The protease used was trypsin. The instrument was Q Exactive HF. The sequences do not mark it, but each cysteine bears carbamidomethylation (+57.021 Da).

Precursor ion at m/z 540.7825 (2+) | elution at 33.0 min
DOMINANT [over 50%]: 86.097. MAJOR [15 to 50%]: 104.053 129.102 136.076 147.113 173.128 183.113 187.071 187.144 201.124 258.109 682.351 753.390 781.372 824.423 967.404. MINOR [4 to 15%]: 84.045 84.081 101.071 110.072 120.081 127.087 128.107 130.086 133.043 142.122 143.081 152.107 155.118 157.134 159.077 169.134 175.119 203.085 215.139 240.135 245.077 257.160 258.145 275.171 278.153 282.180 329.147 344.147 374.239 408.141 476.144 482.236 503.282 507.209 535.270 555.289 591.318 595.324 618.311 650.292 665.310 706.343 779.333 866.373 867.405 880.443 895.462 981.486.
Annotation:
ion	m/z
Imm-E-H2O	84.045
Imm-K-NH3	84.081
Imm-Q	101.071
y1-H2O	129.102
y1-NH3	130.086
Imm-Y	136.076
y1	147.113
a2	173.128
b2-H2O	183.113
b2	201.124
y2-H2O	257.160
y2-NH3	258.145
y2	275.171
b3-H2O	282.180
internal DEV	344.147
y3	374.239
internal YDE	408.141
y4	503.282
internal VYDE	507.209
y5	618.311
y6	781.372
y7	880.443
y8	981.486
Candidate sequences:
- VTVYDEVQK (confidence 99%)
Modified residues: none
Chemical formula: C48H77N11O17
Mass error: +0.5 ppm
Explained intensity: 36%
Bond coverage: 8 of 8
Stretches of unproven order: none